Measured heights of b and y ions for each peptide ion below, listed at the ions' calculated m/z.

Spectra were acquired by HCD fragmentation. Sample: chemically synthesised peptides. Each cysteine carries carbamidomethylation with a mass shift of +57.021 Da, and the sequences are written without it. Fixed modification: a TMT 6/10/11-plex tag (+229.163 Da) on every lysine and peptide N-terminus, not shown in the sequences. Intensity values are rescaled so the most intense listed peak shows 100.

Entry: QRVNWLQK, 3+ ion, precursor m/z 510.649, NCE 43
257.669 26 b2 2+
358.229 30 b1
364.224 25 b4 2+
376.276 88 y1
457.264 21 b5 2+
504.334 100 y2
513.806 18 b6 2+
514.330 12 b2
577.835 9 b7 2+
613.398 9 b3
617.418 47 y3
727.441 15 b4
803.498 8 y4
913.521 12 b5
917.541 7 y5
1026.605 5 b6
1154.663 3 b7

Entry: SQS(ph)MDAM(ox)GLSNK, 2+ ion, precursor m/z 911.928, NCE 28
317.202 26 b1
376.276 50 y1
445.261 38 b2
490.319 24 y2
577.351 44 y3
612.259 6 b3
690.435 12 y4
747.456 47 y5
858.327 100 b5
929.364 19 b6
965.529 81 y7
1076.399 11 b7
1080.556 16 y8
1211.596 30 y9

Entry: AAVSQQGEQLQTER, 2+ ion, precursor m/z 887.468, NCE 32
175.119 58 y1
301.207 75 b1
304.162 8 y2
372.244 100 b2
405.209 16 y3
471.313 94 b3
533.268 13 y4
558.345 37 b4
646.352 12 y5
686.403 31 b5
774.410 31 y6
814.462 34 b6
871.484 12 b7
903.453 6 y7
960.474 34 y8
1000.526 33 b8
1088.533 24 y9
1128.585 25 b9
1216.592 16 y10
1241.669 16 b10
1303.624 67 y11
1369.727 10 b11
1402.692 27 y12
1470.775 3 b12
1473.729 33 y13
1599.818 15 b13

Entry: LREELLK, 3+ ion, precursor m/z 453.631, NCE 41
245.184 2 y2 2+
250.181 24 b2 2+
314.703 13 b3 2+
343.254 19 b1
376.276 100 y1
379.224 55 b4 2+
435.766 10 b5 2+
489.360 61 y2
492.308 7 b6 2+
499.355 3 b2
508.819 3 y6 2+
628.398 2 b3
731.486 5 y4
757.441 9 b4
860.529 4 y5
870.525 6 b5
983.609 3 b6

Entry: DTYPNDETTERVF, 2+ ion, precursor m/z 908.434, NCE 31
345.197 69 b1
421.256 32 y3
446.245 54 b2
550.298 9 y4
609.308 100 b3
752.394 23 y6
776.360 99 b11 2+
820.404 10 b5
825.894 26 b12 2+
881.436 99 y7
935.431 79 b6
1064.473 26 b7
1165.521 12 b8
1207.559 97 y10
1266.569 9 b9
1370.622 19 y11
1395.611 12 b10
1471.670 37 y12

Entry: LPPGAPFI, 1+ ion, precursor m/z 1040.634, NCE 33
279.170 1 y2
343.254 27 b1
376.223 12 y3
440.307 9 b2
447.260 1 y4
594.381 4 b4
601.334 10 y6
665.418 14 b5
698.387 100 y7
909.540 2 b7

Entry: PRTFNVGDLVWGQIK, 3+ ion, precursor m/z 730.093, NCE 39
376.276 30 y1
423.245 4 b5 2+
472.779 2 b6 2+
489.360 16 y2
501.290 2 b7 2+
558.804 100 b8 2+
615.346 26 b9 2+
617.418 6 y3
664.880 8 b10 2+
674.440 29 y4
786.430 1 b12 2+
845.483 1 b5
860.519 16 y5
1116.600 13 b8
1229.684 4 b9
1328.752 3 b10

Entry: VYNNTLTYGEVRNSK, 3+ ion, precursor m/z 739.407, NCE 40
329.239 100 b1
367.230 12 y4 2+
376.276 98 y1
416.764 60 y5 2+
463.308 40 y2
492.302 48 b2
509.796 13 y7 2+
577.351 61 y3
591.327 15 y8 2+
606.345 45 b3
641.851 10 y9 2+
720.388 55 b4
820.436 12 b12 2+
821.435 63 b5
832.520 22 y5
862.960 21 y13 2+
934.520 34 b6
944.492 45 y14 2+
1018.584 37 y7
1035.567 33 b7
1181.648 30 y8
1282.695 36 y9
1395.779 15 y10

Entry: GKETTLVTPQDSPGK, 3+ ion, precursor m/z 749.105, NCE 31
265.679 4 y3 2+
376.276 4 y1
387.250 4 b3 2+
433.297 4 y2
437.774 2 b4 2+
479.264 52 y7 2+
488.297 11 b5 2+
529.788 15 y8 2+
530.350 37 y3
544.839 37 b6 2+
594.374 63 b7 2+
617.382 33 y4
644.897 100 b8 2+
732.409 20 y5
757.453 7 b10 2+
814.967 24 b11 2+
858.483 11 b12 2+
860.468 7 y6
957.520 59 y7
975.588 2 b5
1058.568 15 y8
1088.672 9 b6
1157.636 4 y9
1187.740 15 b7
1288.788 22 b8

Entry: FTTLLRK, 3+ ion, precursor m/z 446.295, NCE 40
266.692 6 y2 2+
323.234 6 y3 2+
376.276 100 y1
377.239 38 b1
379.776 7 y4 2+
430.300 8 y5 2+
478.286 49 b2
480.824 16 y6 2+
579.334 86 b3
645.461 2 y3
692.418 39 b4
805.502 14 b5
859.593 3 y5
960.640 5 y6

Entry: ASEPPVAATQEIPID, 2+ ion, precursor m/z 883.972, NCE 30
247.129 9 y2
301.207 3 b1
344.182 100 y3
457.266 5 y4
517.282 28 b3
614.335 6 b4
810.456 30 b6
881.493 29 b7
952.530 28 b8
1053.578 14 b9
1181.636 5 b10
1310.679 39 b11
1423.763 44 b12

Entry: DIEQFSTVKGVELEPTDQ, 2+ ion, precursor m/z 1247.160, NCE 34
147.076 10 y1
262.103 23 y2
345.197 49 b1
363.151 8 y3
458.281 21 b2
460.204 86 y4
587.324 36 b3
589.246 5 y5
715.382 28 b4
753.932 32 b9 2+
782.443 26 b10 2+
831.977 34 b11 2+
862.451 17 b5
896.498 75 b12 2+
949.483 9 b6
953.040 42 b13 2+
1017.562 100 b14 2+
1050.531 10 b7
1066.088 5 b15 2+
1116.612 5 b16 2+
1149.599 9 b8
1174.125 29 b17 2+
1344.721 6 y10
1443.789 1 y11
1506.857 7 b9
1544.837 2 y12
1563.878 4 b10
1631.869 2 y13
1662.947 4 b11
1778.937 2 y14
1791.989 3 b12
1905.073 2 b13

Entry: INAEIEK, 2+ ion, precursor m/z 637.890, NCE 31
343.254 83 b1
376.276 58 y1
457.297 37 b2
505.318 40 y2
528.334 22 b3
618.402 49 y3
657.377 44 b4
747.445 31 y4
770.461 28 b5
818.482 58 y5
899.504 40 b6
932.525 100 y6